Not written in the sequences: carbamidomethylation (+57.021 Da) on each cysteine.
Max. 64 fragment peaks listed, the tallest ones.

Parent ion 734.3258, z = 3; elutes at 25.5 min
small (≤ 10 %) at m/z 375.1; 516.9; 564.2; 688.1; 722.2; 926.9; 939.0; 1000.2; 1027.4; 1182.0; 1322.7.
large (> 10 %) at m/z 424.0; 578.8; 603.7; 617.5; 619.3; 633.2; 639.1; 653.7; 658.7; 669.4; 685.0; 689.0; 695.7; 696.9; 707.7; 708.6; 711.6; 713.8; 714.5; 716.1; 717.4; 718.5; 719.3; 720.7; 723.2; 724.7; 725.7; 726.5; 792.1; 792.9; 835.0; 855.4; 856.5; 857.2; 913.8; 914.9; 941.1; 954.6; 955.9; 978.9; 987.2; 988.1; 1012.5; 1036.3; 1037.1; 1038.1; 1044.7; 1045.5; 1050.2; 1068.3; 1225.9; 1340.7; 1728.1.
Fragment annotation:
  516.9 y8^2+
  617.5 y11^2+
  856.5 y15^2+
  913.8 y16^2+
  987.2 y17^2+
  658.7 y17^3+
  1044.7 y18^2+
  696.9 y18^3+
  375.1 b3
  619.3 b5
  792.1 y14^2+ or b15-H2O^2+
Match: LNM[+15.9949]DEFAMGGSTENSYYKK (99%)
Molecular formula: C94H141N23O34S2 | Monoisotopic mass: 2199.9453 Da | Mass error: +4.7 ppm | Share of listed intensity explained: 27% | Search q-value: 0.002 | From protein: Glutamyl-tRNA(Gln) amidotransferase subunit A (gatA, A0A2T5IMB0)

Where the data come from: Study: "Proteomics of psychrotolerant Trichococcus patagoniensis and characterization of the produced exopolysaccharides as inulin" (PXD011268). This one is from Trichococcus patagoniensis. The proteins were cleaved with trypsin. Peptides were fragmented with CID and the spectra were recorded on LTQ Orbitrap. Expect fragment mass errors of up to 0.5 m/z.